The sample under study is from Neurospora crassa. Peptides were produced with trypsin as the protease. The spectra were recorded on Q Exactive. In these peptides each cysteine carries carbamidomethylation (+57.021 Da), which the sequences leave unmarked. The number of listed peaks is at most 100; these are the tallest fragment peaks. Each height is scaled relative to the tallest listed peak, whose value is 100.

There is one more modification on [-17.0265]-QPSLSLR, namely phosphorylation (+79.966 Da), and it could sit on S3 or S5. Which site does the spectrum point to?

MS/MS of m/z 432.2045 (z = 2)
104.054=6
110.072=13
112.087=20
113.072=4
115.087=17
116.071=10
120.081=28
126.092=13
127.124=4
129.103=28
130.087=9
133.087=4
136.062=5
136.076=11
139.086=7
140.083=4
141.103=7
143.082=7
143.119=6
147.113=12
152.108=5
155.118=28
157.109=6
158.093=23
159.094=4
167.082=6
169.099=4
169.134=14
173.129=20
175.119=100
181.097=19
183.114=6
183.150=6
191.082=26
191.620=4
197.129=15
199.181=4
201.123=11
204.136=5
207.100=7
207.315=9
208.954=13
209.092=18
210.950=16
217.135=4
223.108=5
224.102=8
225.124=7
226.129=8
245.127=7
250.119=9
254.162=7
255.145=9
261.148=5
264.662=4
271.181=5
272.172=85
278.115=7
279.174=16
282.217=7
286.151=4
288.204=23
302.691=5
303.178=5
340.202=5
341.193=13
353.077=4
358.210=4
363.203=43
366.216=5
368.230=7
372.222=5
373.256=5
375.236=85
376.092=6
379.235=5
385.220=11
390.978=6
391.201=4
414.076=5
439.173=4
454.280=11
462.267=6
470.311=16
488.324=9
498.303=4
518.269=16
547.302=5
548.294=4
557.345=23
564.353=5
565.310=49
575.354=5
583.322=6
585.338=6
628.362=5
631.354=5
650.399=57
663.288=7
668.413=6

S3 is the modified position, so the peptide reads [-17.0265]-QPS[+79.9663]LSLR. y3 at 375.236, b3 at 376.092 and y4 at 488.324 can be matched with the modification on S3, but not with it on S5.

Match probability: 0.99
Fragment matches:
y1: 175.119
y3: 375.236
b2-H2O: 191.082
y1-NH3: 158.093
y5-H3PO4: 557.345
y2: 288.204
immonium R-NH3: 112.087
a2: 181.097
b2: 209.092
y4-H2O: 470.311
y5-H3PO4(2+): 279.174
y4: 488.324
b3-H3PO4: 278.115
y1-H2O: 157.109
b3: 376.092
y2-NH3: 271.181
y3-NH3: 358.210
b4-H3PO4: 391.201